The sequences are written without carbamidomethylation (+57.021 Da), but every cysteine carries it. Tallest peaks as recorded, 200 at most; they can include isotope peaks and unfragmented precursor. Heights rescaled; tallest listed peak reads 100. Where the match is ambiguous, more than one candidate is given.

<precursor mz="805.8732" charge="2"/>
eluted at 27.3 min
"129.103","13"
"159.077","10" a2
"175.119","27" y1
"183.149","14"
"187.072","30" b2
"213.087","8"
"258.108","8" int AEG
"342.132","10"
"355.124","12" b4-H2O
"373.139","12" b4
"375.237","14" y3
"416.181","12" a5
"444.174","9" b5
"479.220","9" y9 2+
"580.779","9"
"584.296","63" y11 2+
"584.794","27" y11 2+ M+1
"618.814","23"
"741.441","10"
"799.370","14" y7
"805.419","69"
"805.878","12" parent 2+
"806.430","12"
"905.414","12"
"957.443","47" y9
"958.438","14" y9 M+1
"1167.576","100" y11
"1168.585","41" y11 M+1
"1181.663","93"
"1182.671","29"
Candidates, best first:
1) DAEGAPIGTGHDDLSR: 90%
PTMs: none
Molecular formula: C65H103N21O27
Calculated monoisotopic mass: 1609.7332 Da
Precursor error: -0.9 ppm
Intensity explained: 61%
Cleavages seen: 7 of 15
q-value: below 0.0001
From protein: Inositol-phosphate phosphatase (Pden_4652, A1BB19)
Protein's organism: Paracoccus denitrificans

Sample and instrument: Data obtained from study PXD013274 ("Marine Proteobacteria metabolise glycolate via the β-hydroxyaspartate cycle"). The sample comes from Paracoccus denitrificans PD1222. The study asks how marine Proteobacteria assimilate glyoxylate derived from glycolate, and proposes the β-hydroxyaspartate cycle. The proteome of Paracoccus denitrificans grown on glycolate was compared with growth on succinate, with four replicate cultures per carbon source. Conditions of this sample: strain: PD1222; material: cells; time: mid-exponential phase; extract: SDS lysate, tryptic peptides (SP3). Digest: trypsin. Analysis was carried out on Q Exactive.